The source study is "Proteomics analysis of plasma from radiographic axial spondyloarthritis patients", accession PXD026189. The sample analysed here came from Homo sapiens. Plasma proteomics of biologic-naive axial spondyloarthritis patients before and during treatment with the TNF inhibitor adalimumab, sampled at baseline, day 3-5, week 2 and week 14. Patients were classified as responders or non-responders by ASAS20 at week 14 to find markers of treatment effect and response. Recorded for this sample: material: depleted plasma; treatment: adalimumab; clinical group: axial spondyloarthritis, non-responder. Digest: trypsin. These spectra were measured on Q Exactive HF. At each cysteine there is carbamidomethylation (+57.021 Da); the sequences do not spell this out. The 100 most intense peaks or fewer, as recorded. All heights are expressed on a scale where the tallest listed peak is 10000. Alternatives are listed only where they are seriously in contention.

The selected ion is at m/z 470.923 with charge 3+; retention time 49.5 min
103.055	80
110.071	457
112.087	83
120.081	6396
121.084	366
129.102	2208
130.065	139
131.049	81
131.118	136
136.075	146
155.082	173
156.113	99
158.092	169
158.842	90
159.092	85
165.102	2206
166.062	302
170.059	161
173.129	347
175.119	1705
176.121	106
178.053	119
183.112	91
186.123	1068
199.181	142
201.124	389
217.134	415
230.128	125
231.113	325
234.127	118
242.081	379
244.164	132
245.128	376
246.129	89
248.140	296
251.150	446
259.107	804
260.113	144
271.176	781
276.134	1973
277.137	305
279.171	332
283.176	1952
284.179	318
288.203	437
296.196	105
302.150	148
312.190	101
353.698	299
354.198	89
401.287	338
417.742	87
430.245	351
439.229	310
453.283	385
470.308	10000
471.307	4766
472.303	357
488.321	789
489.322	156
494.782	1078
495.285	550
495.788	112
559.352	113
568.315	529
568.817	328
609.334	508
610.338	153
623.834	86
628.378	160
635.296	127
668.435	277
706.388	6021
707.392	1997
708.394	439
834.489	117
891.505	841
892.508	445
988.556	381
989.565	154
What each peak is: 175.119 -> y1+, 439.229 -> y3+, 609.334 -> y5+, 706.388 -> y6+, 353.698 -> y6++, 834.489 -> y7+, 417.742 -> y7++, 891.505 -> y8+, 988.556 -> y9+, 494.782 -> y9++, 568.315 -> y10++, 276.134 -> b2+, 158.092 -> y1-NH3+, 623.834 -> y11-NH3++, 259.107 -> b2-NH3+, 248.140 -> a2+, 155.082 -> int. PG, 186.123 -> int. GK, 217.134 -> int. FP-CO, 245.128 -> int. FP, 283.176 -> int. PGK, 302.150 -> int. FPG, 430.245 -> int. FPGK, 112.087 -> imm. R-NH3, 120.081 -> imm. F, 136.075 -> imm. Y, 121.084 -> imm. F isotope, 176.121 -> y1+ isotope, 246.129 -> int. FP isotope, 260.113 -> b2-NH3+ isotope, 277.137 -> b2+ isotope, 284.179 -> int. PGK isotope, 354.198 -> y6++ isotope, 495.285 -> y9++ isotope, 495.788 -> y9++ 2nd isotope, 568.817 -> y10++ isotope, 610.338 -> y5+ isotope, 707.392 -> y6+ isotope, 708.394 -> y6+ 2nd isotope, 892.508 -> y8+ isotope, 989.565 -> y9+ isotope
Best candidate: FQFPGKPGIYTR - high, 99%
Monoisotopic mass: 1409.7456 Da; Matched intensity: 53%; Bonds covered: 8 of 11; Source protein: Apolipoprotein B-100 (APOB, P04114); Location: 4202-4213; Species: Homo sapiens; Neutral mass: 1409.747 Da; Residues whose order the peaks leave open: F1-Q2, G8-I9, Y10-T11